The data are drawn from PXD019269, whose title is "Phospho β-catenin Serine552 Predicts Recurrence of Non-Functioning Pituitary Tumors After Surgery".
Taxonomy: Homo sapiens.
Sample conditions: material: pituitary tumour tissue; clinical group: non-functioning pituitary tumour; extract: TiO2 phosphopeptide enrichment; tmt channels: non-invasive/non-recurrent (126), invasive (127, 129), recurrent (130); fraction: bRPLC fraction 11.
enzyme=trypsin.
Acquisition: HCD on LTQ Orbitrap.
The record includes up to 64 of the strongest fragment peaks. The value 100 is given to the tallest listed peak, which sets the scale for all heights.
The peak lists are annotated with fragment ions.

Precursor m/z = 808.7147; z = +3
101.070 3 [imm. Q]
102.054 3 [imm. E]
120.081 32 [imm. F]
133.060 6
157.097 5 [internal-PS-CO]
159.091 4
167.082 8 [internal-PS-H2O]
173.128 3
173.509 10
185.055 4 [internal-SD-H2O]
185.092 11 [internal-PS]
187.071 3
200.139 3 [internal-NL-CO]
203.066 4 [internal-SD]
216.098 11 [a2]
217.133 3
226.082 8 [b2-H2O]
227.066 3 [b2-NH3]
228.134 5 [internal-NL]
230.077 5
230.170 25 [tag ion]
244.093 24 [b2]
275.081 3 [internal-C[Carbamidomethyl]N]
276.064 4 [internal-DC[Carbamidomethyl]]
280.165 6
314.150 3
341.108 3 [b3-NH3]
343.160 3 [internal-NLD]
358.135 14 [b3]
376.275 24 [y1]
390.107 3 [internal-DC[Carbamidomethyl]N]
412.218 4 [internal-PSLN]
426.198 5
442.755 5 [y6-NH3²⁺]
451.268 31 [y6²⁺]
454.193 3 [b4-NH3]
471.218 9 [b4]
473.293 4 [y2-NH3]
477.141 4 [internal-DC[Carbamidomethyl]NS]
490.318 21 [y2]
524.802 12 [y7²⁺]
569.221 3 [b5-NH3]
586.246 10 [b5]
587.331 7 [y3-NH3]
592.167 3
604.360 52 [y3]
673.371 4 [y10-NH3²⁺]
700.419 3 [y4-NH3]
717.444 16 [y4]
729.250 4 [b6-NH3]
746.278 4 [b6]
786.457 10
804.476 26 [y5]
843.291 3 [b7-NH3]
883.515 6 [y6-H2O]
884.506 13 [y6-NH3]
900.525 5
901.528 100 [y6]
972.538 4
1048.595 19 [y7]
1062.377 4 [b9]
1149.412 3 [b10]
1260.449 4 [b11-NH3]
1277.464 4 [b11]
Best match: NENLDC[Carbamidomethyl]NSDSQVFPSLNNK[TMT6plex]
ID confidence: 0.99
Not ruled out: none
Monoisotopic mass: 2423.1226 Da
Bond coverage: 15 of 18
From protein: Transmembrane protein 87B (TMEM87B, Q96K49)
Protein positions: 134-152
Protein's organism: Homo sapiens